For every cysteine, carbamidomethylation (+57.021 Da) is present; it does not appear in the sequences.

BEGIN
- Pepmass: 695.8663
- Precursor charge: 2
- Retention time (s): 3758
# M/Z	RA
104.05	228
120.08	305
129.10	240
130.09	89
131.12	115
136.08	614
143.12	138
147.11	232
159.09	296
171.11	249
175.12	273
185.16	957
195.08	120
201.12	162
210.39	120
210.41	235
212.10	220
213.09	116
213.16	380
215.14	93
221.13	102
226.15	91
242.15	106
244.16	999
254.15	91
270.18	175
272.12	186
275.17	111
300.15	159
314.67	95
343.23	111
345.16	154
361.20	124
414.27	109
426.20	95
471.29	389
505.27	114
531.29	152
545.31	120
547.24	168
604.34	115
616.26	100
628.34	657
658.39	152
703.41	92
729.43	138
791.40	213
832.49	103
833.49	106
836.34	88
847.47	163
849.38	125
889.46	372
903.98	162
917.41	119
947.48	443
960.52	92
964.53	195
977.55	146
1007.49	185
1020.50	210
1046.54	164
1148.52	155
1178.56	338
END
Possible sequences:
1) VLGTMCALMAVPK (confidence 0.99)
Formula: C60H107N15O16S3 | Calculated mass: 1389.7182 Da | Precursor mass error: -0.1 ppm | Bond coverage: 11 of 12 | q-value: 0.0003 | Stretches of unproven order: V1-L2
Ion assignments: 147.11 (y1), 244.16 (y2), 343.23 (y3), 414.27 (y4), 545.31 (y5), 658.39 (y6), 729.43 (y7), 889.46 (y8), 1020.50 (y9), 1178.56 (y11), 213.16 (b2), 270.18 (b3), 129.10 (y1-H2O), 130.09 (y1-NH3), 226.15 (y2-H2O), 185.16 (a2), 345.16 (CAL internal), 104.05 (imm M)

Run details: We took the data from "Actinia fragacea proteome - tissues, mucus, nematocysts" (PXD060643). Species of origin: Actinia fragacea. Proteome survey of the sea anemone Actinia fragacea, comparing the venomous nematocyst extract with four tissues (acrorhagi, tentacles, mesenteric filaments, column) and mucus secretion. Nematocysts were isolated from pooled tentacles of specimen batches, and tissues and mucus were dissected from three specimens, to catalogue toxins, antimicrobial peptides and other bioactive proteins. Sample conditions: material: nematocysts; extract: SDT buffer protein extract, trypsin digest. The peptides come from proteins digested with trypsin. For these measurements the instrument was Q Exactive HF.